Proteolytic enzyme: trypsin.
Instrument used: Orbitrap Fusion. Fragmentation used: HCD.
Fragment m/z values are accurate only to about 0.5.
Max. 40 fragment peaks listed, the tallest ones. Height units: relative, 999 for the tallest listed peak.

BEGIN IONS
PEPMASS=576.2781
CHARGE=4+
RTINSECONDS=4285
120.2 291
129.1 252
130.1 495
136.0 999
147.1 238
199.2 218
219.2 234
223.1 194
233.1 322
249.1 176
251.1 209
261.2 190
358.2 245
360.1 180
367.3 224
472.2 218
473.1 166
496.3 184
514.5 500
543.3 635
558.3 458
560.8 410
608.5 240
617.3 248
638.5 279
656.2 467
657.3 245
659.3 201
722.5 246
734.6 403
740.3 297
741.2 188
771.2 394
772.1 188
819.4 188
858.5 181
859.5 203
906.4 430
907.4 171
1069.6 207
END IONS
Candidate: M(+15.99)K(+43.01)TIEVDDELYSYIASHTK, speculative or (+43.01)-M(+15.99)KTIEVDDELYSYIASHTK, speculative
The fragments leave the site open.
Peak identities under the best match: 129.1 y1-18, 130.1 y1-17, 136.0 Imm-Y, 147.1 y1, 367.3 y3-18, 472.2 y4, 496.3 b8^2+, 514.5 y13^3+, 543.3 y5, 560.8 b9^2+, 608.5 b10-18^2+, 617.3 b10^2+, 656.2 y11^2+ or y6, 771.2 y13^2+, 819.4 y7, 858.5 b7-18, 906.4 y8, 907.4 y8 iso1, 1069.6 y9